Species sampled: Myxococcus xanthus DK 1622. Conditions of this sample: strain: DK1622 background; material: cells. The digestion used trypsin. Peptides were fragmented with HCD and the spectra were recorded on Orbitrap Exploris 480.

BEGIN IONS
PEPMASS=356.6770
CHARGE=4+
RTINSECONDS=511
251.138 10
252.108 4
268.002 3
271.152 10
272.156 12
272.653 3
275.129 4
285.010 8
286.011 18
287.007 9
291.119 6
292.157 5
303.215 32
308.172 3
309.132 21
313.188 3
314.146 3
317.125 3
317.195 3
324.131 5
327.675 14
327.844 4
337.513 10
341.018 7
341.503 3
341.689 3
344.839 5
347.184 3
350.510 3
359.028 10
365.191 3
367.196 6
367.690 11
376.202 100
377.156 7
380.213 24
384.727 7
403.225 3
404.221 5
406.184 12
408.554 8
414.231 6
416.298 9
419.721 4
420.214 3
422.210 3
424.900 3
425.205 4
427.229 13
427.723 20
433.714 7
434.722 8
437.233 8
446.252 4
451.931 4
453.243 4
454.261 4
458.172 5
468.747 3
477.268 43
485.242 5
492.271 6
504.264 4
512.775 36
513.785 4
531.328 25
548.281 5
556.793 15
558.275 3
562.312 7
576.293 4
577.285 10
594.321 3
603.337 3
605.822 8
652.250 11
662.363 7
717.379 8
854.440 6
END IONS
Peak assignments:
* 446.252 = y3
* 292.157 = y4(2+)
* 327.675 = y5(2+)
* 376.202 = y6(2+)
* 251.138 = y6(3+)
* 433.714 = y7(2+)
* 313.188 = b3
* 427.229 = b4
* 558.275 = b5
* 367.196 = y6-H2O(2+)
* 367.690 = y6-NH3(2+)
* 425.205 = y7-NH3(2+)
* 314.146 = internal-QAN
* 458.172 = internal-NMDP
* 577.285 = internal-PAHRD
Call: IQANMDPAHRDR
Match confidence: 0.99
Other possibilities: nothing close
Mods: none
Molecular formula: C57H94N22O19S
Precursor error: +0.2 ppm
Explained intensity: 27%
Cleavages seen: 7 of 11
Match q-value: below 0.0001
Protein match: Peptide chain release factor 3 (prfC, Q1CZP6)
Organism: Myxococcus xanthus
Order not shown by the fragments: I1-A3, R10-R12